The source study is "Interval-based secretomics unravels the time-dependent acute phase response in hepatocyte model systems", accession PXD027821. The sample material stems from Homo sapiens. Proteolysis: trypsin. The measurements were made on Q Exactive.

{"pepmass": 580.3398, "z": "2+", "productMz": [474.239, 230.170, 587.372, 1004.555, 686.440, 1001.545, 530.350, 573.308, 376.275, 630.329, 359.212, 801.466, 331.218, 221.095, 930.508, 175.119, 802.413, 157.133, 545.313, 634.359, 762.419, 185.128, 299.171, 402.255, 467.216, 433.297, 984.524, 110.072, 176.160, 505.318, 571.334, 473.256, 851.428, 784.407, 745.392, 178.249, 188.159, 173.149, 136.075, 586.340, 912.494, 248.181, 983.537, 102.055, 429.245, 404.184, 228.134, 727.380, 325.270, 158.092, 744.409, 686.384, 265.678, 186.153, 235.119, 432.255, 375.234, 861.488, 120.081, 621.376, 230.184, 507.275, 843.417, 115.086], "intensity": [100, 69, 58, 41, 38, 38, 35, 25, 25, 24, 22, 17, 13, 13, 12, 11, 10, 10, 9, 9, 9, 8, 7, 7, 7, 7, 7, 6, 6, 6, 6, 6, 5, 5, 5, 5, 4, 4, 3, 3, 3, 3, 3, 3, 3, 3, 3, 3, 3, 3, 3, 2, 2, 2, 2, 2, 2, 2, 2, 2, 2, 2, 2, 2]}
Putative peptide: [TMT6plex]-EDVGPGK[TMT6plex], probability 99%
Modified residues: a TMT 6/10/11-plex tag on the N-terminus and a TMT 6/10/11-plex tag on K7 | Chemical formula: C45[13C]8H88N10[15N]2O16 | Calculated monoisotopic mass: 1158.6650 Da | Precursor mass error: +0.0 ppm | Cleavages seen: 6 of 6 | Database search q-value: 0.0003 | Source protein: Aldo-keto reductase family 1 member A1 (AKR1A1, P14550) | Organism: Homo sapiens | Order taken from the database: none
Peaks accounted for:
376.275: y1
433.297: y2
530.350: y3
587.372: y4
686.440: y5
801.466: y6
359.212: b1
474.239: b2
573.308: b3
630.329: b4
727.380: b5
784.407: b6
331.218: a1
545.313: a3
571.334: precursor-H2O++
102.055: immonium E
230.170: whole tag